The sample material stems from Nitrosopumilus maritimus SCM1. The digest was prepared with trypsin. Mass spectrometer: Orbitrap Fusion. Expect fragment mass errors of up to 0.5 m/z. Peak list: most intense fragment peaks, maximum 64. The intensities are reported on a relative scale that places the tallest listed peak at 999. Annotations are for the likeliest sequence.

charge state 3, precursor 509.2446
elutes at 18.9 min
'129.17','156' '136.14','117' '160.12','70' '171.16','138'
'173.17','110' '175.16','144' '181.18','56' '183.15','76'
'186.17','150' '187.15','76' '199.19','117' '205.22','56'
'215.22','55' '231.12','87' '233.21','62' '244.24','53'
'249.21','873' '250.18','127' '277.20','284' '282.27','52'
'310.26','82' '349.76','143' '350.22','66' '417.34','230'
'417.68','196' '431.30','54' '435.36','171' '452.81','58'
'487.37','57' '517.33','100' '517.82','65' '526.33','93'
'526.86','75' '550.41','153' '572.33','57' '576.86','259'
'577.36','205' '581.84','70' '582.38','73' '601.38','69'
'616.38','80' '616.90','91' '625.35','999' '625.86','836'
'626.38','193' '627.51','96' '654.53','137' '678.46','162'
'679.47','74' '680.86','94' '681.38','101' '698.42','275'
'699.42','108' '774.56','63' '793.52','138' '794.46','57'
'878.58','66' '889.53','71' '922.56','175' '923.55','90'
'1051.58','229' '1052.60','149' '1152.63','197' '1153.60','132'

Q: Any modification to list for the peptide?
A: No, nothing to report.

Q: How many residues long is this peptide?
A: It has 12 residues.

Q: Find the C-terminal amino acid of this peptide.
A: Arginine, R.

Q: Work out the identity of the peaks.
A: 175.16 [y(1)], 435.36 [y(3)], 550.41 [y(4)], 678.46 [y(5)], 793.52 [y(6)], 922.56 [y(7)], 1051.58 [y(8)], 526.33 [y(8)²⁺], 1152.63 [y(9)], 576.86 [y(9)²⁺], 625.35 [y(10)²⁺], 277.20 [b(2)], 452.81 [y(7)-H2O²⁺], 517.33 [y(8)-H2O²⁺], 616.38 [y(10)-H2O²⁺], 680.86 [y(11)-H2O²⁺], 249.21 [a(2)], 417.34 [y(3)-H2O or y(10)³⁺], 679.47 [y(5) M+1], 794.46 [y(6) M+1], 923.55 [y(7) M+1], 1052.60 [y(8) M+1], 1153.60 [y(9) M+1]

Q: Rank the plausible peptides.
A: FEPTEEDKDFIR, probability 99%

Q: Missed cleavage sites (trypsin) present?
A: 1, located after K8.

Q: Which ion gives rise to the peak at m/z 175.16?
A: Identity of m/z 175.16: y(1) - the last residue (R), charge 1+.

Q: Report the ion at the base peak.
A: It is y(10)²⁺ at m/z 625.35: the last 10 residues (PTEEDKDFIR), charge 2+.

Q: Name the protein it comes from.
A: siroheme decarboxylase (Nmar_0512, A9A1Z5), residues 173 to 184.